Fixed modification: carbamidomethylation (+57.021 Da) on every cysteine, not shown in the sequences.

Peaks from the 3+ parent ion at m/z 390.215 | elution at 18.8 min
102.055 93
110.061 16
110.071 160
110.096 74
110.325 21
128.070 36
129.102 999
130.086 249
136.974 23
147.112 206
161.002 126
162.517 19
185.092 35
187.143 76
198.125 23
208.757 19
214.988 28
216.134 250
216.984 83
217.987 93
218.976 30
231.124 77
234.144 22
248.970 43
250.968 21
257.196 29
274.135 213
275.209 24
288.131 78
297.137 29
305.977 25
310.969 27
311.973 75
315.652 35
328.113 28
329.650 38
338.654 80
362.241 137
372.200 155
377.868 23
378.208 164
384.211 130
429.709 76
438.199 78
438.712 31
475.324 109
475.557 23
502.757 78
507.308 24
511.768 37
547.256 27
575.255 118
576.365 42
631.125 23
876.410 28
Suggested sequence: [+26.0157]-EGDKHTLSKK
Certainty: probable, 85%
Modifications: an acetaldehyde adduct on the N-terminus | Backbone bonds with an ion: 6 of 9 | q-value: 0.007 | Source protein: Protein S100-A6 (S100A6, P06703) | Protein positions: 23-32 | Protein's organism: Homo sapiens | Neutral mass: 1167.623 Da
Fragment annotation:
102.06  imm(E)
110.07  imm(H)
128.07  a1+
129.10  y1-H2O+
130.09  y1-NH3+
147.11  y1+
185.09  a2+
257.20  y2-H2O+
275.21  y2+
288.13  b5-H2O++
297.14  b5++
328.11  b3+
338.65  b6-H2O++
362.24  y3+
384.21  prec-H2O+++
438.20  b4-H2O+
438.71  b8-H2O++
475.32  y4+
502.76  b9-H2O++
511.77  b9++
575.26  b5-H2O+
576.37  y5+
876.41  b8-H2O+

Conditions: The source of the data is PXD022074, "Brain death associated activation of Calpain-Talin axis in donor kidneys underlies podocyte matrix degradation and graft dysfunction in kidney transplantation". Source organism: Homo sapiens. The digest was prepared with trypsin. Mass spectrometer used: Q Exactive HF.